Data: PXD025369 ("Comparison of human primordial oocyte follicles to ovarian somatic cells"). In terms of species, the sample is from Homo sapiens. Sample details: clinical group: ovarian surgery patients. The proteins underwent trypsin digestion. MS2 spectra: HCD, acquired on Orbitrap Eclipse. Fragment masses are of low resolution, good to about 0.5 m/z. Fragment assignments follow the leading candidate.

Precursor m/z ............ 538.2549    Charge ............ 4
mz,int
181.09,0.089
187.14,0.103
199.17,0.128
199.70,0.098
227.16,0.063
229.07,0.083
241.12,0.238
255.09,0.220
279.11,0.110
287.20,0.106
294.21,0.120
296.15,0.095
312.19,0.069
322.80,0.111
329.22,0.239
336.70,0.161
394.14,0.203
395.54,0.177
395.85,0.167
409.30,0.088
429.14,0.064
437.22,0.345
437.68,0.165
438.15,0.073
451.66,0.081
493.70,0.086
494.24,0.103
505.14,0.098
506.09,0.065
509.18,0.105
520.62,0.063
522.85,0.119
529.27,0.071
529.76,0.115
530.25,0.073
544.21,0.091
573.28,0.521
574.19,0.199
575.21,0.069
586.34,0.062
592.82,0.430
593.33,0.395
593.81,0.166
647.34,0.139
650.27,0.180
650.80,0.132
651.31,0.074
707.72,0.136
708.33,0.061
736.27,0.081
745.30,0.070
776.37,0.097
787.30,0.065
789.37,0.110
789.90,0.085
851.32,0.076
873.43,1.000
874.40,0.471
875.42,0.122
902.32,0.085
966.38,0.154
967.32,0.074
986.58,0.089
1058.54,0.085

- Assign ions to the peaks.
  255.09: b2-NH3; 287.20: b5^2; 312.19: b3-NH3; 329.22: b3; 395.85: y10^3; 437.22: y7^2; 544.21: y9^2; 573.28: b5; 574.19: b5 iso1; 592.82: y10^2; 647.34: y5; 650.27: y11^2; 707.72: y12^2; 736.27: b6; 776.37: y6; 789.37: y13^2; 851.32: b7; 873.43: y7; 874.40: y7 iso1; 966.38: b8; 967.32: b8 iso1; 986.58: y8

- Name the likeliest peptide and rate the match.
  DRGPM[Oxidation]YDDPTLPEGWTRK [99%]

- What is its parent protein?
  Methyl-CpG-binding protein 2 (MECP2, P51608), residues 90 to 107.

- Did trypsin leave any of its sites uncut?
  The enzyme failed to cut after R2 and R17, giving a count of 2.

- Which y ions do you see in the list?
  y5, y6, y7, y8, y9, y10, y11, y12 and y13.

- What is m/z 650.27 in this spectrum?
  Ion: y11^2. m/z: 650.27. Corresponds to the last 11 residues (DPTLPEGWTRK), charge 2+.